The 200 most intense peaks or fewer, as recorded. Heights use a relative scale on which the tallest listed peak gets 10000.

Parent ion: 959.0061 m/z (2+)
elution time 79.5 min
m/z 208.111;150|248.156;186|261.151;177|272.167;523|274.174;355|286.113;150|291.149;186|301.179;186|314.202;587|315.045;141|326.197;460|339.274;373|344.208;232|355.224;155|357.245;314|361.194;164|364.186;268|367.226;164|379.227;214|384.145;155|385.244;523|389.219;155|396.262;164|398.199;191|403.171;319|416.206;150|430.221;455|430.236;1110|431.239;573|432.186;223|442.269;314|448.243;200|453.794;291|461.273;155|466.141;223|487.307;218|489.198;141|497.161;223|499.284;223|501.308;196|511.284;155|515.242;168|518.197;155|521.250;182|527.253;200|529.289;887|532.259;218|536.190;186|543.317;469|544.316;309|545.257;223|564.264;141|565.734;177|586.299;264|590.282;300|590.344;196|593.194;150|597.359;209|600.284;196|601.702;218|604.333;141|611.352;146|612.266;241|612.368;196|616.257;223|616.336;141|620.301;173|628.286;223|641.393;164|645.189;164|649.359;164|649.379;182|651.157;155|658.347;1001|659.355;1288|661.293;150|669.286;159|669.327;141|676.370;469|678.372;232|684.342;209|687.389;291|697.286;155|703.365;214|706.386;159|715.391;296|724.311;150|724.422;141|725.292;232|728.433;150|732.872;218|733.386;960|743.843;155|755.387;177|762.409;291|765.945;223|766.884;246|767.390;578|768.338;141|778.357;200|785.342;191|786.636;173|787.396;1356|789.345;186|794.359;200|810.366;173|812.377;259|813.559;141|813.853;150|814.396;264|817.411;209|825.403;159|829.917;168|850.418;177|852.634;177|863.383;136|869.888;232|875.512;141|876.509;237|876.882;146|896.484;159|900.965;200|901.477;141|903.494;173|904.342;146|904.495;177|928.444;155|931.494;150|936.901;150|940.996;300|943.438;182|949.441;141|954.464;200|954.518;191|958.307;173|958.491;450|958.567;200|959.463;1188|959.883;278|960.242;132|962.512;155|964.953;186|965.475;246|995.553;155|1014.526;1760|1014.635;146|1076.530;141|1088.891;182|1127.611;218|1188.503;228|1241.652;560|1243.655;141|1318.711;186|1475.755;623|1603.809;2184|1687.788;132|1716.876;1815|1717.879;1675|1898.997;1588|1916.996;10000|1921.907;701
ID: SLLAGSFGGINLEDISAPR
Confidence in the match: confident
Theoretical neutral mass: 1916.0003 Da
Matched intensity: 48%
Termini: one end was not made by the enzyme
Stretches of unproven order: S1-L2, N11-L12, S16-A17, P18-R19
Labelled peaks: 272.167: y2, 430.236: y4, 543.317: y5, 658.347: y6, 787.396: y7, 1014.526: y9, 1127.611: y10, 1241.652: y12, 1475.755: y14, 766.884: y15++, 1603.809: y16, 1716.876: y17, 314.202: b3, 385.244: b4, 442.269: b5, 529.289: b6, 676.370: b7, 733.386: b8, 903.494: b10, 511.284: b6-H2O, 715.391: b8-H2O, 1916.996: precursor, 431.239: y4 isotope, 544.316: y5 isotope, 904.495: b10 isotope, 1717.879: y17 isotope

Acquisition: Digestion enzyme: trypsin.